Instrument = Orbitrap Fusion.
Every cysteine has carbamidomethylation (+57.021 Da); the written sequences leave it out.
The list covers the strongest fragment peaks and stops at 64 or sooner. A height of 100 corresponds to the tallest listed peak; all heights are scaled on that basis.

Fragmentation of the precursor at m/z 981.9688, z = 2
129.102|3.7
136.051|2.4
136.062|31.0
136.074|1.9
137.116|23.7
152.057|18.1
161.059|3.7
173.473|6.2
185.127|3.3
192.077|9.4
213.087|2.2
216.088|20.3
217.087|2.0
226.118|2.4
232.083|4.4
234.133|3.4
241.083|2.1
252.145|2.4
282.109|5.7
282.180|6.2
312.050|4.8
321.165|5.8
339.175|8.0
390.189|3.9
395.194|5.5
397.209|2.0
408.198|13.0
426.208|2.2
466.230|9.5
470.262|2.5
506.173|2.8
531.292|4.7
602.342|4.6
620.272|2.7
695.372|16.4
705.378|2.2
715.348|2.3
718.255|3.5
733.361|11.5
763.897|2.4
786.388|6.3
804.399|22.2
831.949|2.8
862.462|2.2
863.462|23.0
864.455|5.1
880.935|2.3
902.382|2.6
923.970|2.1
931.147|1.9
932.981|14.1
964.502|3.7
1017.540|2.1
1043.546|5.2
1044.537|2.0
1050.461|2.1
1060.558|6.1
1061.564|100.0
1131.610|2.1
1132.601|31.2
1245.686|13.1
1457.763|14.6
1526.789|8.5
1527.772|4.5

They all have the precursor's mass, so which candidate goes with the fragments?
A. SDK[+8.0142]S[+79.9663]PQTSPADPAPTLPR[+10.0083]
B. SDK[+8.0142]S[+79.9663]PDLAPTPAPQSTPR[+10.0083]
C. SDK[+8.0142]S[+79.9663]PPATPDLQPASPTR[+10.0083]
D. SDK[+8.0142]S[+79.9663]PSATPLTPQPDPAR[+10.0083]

B, that is, SDK[+8.0142]S[+79.9663]PDLAPTPAPQSTPR[+10.0083]. Matched fragment ions of the b and y series: 8 for A, 16 for B, 6 for C and 5 for D.

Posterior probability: 0.99
Interpreted peaks: y1 at 185.127, y2 at 282.180, y4 at 470.262, y6 at 695.372, y8 at 863.462, y9 at 964.502, y10 at 1061.564, y10++ at 531.292, y11 at 1132.601, y12 at 1245.686, y14 at 1457.763, y16++ at 880.935, b3 at 339.175, b4 at 506.173, b6 at 718.255, b8 at 902.382, y10-H2O at 1043.546, y10-NH3 at 1044.537, y15-H3PO4 at 1526.789, y15-H3PO4++ at 763.897, y16-H3PO4++ at 831.949, b3-H2O at 321.165, b4-H3PO4 at 408.198, b6-H3PO4 at 620.272, b7-H3PO4 at 733.361, b8-H3PO4 at 804.399, precursor-H3PO4++ at 932.981, internal PD at 213.087, internal PQ at 226.118, internal DK[+8.0142] at 252.145, internal PDLA at 397.209, y8 13C at 864.455, y15-H3PO4 13C at 1527.772